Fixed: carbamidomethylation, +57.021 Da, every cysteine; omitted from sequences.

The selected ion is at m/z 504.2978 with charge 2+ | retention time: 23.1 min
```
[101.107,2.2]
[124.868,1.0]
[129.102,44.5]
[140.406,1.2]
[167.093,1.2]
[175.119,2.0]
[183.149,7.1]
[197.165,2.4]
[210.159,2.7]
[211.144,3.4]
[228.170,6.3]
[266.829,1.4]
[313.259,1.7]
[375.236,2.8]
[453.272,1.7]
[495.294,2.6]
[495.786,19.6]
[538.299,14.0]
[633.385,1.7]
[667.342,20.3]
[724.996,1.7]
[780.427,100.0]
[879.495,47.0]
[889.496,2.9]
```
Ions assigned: y1 = 175.119, y3 = 375.236, y4 = 538.299, y5 = 667.342, y6 = 780.427, y7 = 879.495, b2 = 228.170, b2-H2O = 210.159, b2-NH3 = 211.144, b4-NH3 = 453.272, a1 = 101.107, a3 = 313.259, precursor-H2O^2 = 495.294, precursor-NH3^2 = 495.786
Proposed peptides:
#1 KVLEYSLR (0.99)
Modified residues: none | Precursor mass error: -0.1 ppm | Protein match: ATP-dependent Clp protease ATP-binding subunit ClpC1 (clpC1, A0A0D8FUM5) | Position in protein: 99-106 | Order not fixed by the main ion series: S6-L7

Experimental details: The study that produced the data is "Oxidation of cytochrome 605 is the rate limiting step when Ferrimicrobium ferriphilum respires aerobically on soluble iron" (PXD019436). Sample origin: Ferrimicrobium acidiphilum DSM 19497. The digest was prepared with trypsin. Setup: Orbitrap Fusion, HCD.